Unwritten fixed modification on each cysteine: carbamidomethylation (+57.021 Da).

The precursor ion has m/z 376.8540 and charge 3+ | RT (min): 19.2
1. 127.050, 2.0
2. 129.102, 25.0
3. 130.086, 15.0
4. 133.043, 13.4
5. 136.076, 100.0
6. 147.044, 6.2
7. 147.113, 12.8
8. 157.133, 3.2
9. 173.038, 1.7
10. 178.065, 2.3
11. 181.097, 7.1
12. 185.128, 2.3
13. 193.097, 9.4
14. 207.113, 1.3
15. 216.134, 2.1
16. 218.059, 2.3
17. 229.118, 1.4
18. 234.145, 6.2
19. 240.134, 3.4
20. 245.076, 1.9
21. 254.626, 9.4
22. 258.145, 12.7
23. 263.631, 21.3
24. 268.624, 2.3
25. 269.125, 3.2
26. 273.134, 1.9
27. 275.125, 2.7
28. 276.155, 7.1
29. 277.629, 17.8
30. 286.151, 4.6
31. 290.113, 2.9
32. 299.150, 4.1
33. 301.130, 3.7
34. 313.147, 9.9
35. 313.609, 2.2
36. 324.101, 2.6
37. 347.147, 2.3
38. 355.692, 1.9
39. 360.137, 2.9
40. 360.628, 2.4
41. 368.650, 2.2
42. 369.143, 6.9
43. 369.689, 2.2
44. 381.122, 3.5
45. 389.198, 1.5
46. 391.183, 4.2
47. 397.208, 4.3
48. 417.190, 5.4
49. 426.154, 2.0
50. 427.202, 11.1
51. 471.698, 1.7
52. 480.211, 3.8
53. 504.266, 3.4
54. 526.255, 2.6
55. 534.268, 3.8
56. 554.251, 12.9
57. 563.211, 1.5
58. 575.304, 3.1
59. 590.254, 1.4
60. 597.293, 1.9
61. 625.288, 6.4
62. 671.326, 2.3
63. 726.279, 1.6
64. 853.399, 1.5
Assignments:
mz,ion
147.113,y1
276.155,y2
391.183,y3
504.266,y4
575.304,y5
286.151,b2
417.190,b3
554.251,b4
277.629,b4(2+)
625.288,b5
313.147,b5(2+)
369.689,b6(2+)
853.399,b7
427.202,b7(2+)
129.102,y1-H2O
130.086,y1-NH3
258.145,y2-H2O
269.125,b2-NH3
268.624,b4-H2O(2+)
389.198,a3
526.255,a4
597.293,a5
What it could be: {"ERMHALDEK": "firm, 99%"}
Mods: none | Formula: C46H77N15O16S | Calculated monoisotopic mass: 1127.5393 Da | Mass error: +0.7 ppm | Organism: Trichoplusia ni | Observed mass: 1127.540 Da | Order not fixed by the main ion series: E1-R2

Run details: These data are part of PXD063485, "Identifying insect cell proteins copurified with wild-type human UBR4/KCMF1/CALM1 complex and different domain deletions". Origin (species): Trichoplusia ni. Recorded for this sample: strain: High Five cells; material: purified recombinant human UBR4/KCMF1/CALM1 complex with copurified insect proteins; extract: HisTrap affinity and size-exclusion purification. The digestion used trypsin. The instrument in this experiment was Orbitrap Exploris 480; ions were fragmented by HCD.